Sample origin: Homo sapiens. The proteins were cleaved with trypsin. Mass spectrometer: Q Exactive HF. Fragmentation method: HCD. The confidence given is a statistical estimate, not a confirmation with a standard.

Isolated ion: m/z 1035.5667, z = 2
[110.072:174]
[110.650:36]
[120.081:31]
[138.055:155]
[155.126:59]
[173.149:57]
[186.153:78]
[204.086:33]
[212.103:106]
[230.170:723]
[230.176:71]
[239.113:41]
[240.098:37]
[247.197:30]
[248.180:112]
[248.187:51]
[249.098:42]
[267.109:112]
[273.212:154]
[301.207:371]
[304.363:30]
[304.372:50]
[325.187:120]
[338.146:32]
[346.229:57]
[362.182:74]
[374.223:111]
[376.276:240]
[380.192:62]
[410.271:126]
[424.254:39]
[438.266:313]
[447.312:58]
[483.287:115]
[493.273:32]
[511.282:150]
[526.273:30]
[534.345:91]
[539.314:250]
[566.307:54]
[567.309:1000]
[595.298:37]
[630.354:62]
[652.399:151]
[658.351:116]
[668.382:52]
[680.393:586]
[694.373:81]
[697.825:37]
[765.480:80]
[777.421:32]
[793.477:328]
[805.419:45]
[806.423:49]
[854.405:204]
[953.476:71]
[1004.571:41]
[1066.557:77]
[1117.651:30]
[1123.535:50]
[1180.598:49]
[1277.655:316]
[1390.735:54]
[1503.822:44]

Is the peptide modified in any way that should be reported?
Yes, as follows: a TMT 6/10/11-plex tag on the N-terminus, carbamidomethylation on C10, carbamidomethylation on C11 and a TMT 6/10/11-plex tag on K14.

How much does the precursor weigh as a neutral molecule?
2069.119 Da, the result of (m/z minus 1.00728) times 2.

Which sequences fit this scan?
[+229.1629]-AHEILPNLVC[+57.0215]C[+57.0215]SAK[+229.1629], almost certain, 99%

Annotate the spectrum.
567.309 b3
230.170 intact tag
680.393 b4
301.207 b1
793.477 b5
1277.655 y9
438.266 b2
539.314 a3
376.276 y1
854.405 y5
110.072 immonium H
273.212 a1
652.399 a4
410.271 a2
325.187 int(LPN)
267.109 int(HE)
212.103 int(PN)
534.345 y3
694.373 y4
765.480 a5
1066.557 y7
362.182 int(HEI-H2O)
953.476 y6
380.192 int(HEI)
447.312 y2
1390.735 y10
1180.598 y8
1503.822 y11
249.098 int(HE-H2O)
1004.571 b7
239.113 int(HE-CO)
424.254 int(PNLV)
493.273 int(HEIL)
1117.651 b8
Probable co-eluting peptide: [+229.1629]-GSHFFPGNNVIYEK[+229.1629], charge 2, m/z 1034.06; its peaks: b2 374.223, b3 511.282, b4 658.351, y3 668.382, b5 805.419